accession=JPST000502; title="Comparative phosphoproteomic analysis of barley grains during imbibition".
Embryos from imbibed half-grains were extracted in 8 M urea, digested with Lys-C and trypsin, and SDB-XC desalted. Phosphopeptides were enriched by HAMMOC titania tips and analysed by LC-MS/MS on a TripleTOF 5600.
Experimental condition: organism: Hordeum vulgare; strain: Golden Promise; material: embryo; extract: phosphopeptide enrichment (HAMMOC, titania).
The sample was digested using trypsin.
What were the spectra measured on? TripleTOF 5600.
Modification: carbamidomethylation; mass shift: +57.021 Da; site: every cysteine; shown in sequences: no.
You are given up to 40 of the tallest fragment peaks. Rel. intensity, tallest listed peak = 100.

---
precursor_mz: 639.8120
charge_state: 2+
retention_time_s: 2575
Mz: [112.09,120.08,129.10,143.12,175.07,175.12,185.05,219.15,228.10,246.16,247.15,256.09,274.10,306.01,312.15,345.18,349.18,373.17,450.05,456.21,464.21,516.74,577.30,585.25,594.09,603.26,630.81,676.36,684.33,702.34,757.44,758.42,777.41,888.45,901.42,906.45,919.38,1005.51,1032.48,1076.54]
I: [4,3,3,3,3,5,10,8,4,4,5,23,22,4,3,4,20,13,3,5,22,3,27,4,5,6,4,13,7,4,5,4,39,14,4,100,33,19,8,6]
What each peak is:
112.09 imm(R-NH3)
175.07 a2
185.05 b2-H2O
256.09 b3-H2O
274.10 b3
345.18 a4
349.18 y3
373.17 b4
464.21 y4
577.30 y5
585.25 b6-H2O
603.26 b6
630.81 parent-H2O++
676.36 y6
684.33 b7-H2O
702.34 b7
777.41 y7
888.45 y8-H2O
906.45 y8
1005.51 y9
1076.54 y10
Candidate sequences:
  DSAVETVLDSSR, very strong, 99%
Molecular formula: C51H87N15O23
Theoretical neutral mass: 1277.6099 Da
Bonds covered: 8 of 11